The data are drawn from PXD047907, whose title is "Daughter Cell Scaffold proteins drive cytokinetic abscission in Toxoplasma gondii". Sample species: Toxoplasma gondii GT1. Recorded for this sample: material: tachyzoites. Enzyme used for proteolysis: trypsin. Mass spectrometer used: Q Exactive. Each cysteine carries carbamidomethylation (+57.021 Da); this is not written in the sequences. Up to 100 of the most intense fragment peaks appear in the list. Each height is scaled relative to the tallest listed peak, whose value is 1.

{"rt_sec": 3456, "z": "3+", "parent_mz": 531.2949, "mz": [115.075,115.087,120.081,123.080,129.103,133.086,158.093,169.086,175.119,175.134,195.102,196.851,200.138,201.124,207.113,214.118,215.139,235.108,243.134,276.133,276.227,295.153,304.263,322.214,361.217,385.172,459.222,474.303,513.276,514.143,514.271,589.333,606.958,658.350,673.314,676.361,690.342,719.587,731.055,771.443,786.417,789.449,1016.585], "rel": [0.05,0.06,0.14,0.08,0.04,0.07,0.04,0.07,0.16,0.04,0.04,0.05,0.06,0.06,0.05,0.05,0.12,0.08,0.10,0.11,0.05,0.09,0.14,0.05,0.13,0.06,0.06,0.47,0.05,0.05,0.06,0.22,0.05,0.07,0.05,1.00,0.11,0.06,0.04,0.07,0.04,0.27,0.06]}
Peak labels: y(1) +R 175.12 | y(3) +SV 361.22 | y(4) +L 474.30 | y(5) +D 589.33 | y(6) +S 676.36 | y(7) +L 789.45 | y(9) +NL 1016.59 | b(2) +LE 243.13 | b(6) 690.34 | y(1)-NH3 158.09 | y(6)-H2O 658.35 | y(7)-H2O 771.44 | b(4)-H2O 459.22 | b(6)-NH3 673.31 | b(7)-NH3 786.42 | a(2) 215.14 | LS internal 201.12 | SF-CO internal 207.11 | VN internal 214.12 | SF internal 235.11 | immonium F 120.08
First choice: LESFVNLLSDLSVR
Confidence: 99%
Mods: none; Elemental formula: C71H118N18O23; Precursor error: +0.7 ppm; Matched intensity: 71%; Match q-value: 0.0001; Protein match: Transmembrane protein (TGGT1_269690, S7V563); Organism: Toxoplasma gondii; Neutral mass: 1590.863 Da